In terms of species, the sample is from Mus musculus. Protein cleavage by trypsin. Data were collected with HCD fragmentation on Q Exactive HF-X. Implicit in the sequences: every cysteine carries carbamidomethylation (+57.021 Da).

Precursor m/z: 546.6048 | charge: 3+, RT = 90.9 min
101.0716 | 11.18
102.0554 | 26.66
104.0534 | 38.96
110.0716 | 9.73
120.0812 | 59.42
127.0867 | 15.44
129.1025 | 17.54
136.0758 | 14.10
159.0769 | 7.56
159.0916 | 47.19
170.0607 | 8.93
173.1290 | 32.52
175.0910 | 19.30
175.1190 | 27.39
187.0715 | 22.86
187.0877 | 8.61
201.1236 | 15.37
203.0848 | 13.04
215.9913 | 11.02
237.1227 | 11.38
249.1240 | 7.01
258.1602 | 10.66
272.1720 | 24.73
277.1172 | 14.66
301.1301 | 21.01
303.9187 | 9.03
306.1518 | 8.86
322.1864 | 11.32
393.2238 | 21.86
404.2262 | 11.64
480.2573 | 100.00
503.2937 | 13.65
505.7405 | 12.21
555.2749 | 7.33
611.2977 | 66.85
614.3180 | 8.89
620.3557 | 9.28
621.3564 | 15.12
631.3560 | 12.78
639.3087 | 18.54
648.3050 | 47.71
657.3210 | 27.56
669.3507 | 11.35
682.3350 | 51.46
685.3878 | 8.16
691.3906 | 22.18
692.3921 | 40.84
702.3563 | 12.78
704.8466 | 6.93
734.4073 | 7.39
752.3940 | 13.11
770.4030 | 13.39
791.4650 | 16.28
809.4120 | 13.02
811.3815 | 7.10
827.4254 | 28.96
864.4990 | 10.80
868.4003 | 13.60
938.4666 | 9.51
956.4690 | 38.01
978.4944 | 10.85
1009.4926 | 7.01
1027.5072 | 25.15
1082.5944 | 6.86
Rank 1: ELREELGEAMSAFR
ID confidence: secure, 99%
Molecular formula: C69H112N20O24S
Explained intensity: 55%
Bonds covered: 9 of 13
Precursor neutral mass: 1636.793 Da
Fragment assignments:
101.0716 | 11.18 = unknown
102.0554 | 26.66 = a1
104.0534 | 38.96 = imm M
110.0716 | 9.73 = unknown
120.0812 | 59.42 = imm F
127.0867 | 15.44 = unknown
129.1025 | 17.54 = unknown
136.0758 | 14.10 = unknown
159.0769 | 7.56 = int SA
159.0916 | 47.19 = unknown
170.0607 | 8.93 = unknown
173.1290 | 32.52 = unknown
175.0910 | 19.30 = int AM-CO
175.1190 | 27.39 = y1
187.0715 | 22.86 = int GE
187.0877 | 8.61 = unknown
201.1236 | 15.37 = unknown
203.0848 | 13.04 = int AM
215.9913 | 11.02 = unknown
237.1227 | 11.38 = unknown
249.1240 | 7.01 = unknown
258.1602 | 10.66 = unknown
272.1720 | 24.73 = unknown
277.1172 | 14.66 = unknown
301.1301 | 21.01 = unknown
303.9187 | 9.03 = unknown
306.1518 | 8.86 = y5(2+)
322.1864 | 11.32 = y2
393.2238 | 21.86 = y3
404.2262 | 11.64 = unknown
480.2573 | 100.00 = y4
503.2937 | 13.65 = unknown
505.7405 | 12.21 = b9-NH3(2+)
555.2749 | 7.33 = unknown
611.2977 | 66.85 = y5
614.3180 | 8.89 = unknown
620.3557 | 9.28 = unknown
621.3564 | 15.12 = unknown
631.3560 | 12.78 = unknown
639.3087 | 18.54 = b5-H2O
648.3050 | 47.71 = unknown
657.3210 | 27.56 = b5
669.3507 | 11.35 = unknown
682.3350 | 51.46 = y6
685.3878 | 8.16 = unknown
691.3906 | 22.18 = unknown
692.3921 | 40.84 = unknown
702.3563 | 12.78 = unknown
704.8466 | 6.93 = unknown
734.4073 | 7.39 = unknown
752.3940 | 13.11 = b6-H2O
770.4030 | 13.39 = b6
791.4650 | 16.28 = unknown
809.4120 | 13.02 = b7-H2O
811.3815 | 7.10 = y7
827.4254 | 28.96 = b7
864.4990 | 10.80 = unknown
868.4003 | 13.60 = y8
938.4666 | 9.51 = b8-H2O
956.4690 | 38.01 = b8
978.4944 | 10.85 = unknown
1009.4926 | 7.01 = b9-H2O
1027.5072 | 25.15 = b9
1082.5944 | 6.86 = unknown
Likely co-fragmented peptide: FRDLHPDEVADLFQVTQR, 4+, precursor 547.28. Ions: y3 404.23; y4 503.29; y5 631.36; b5 669.35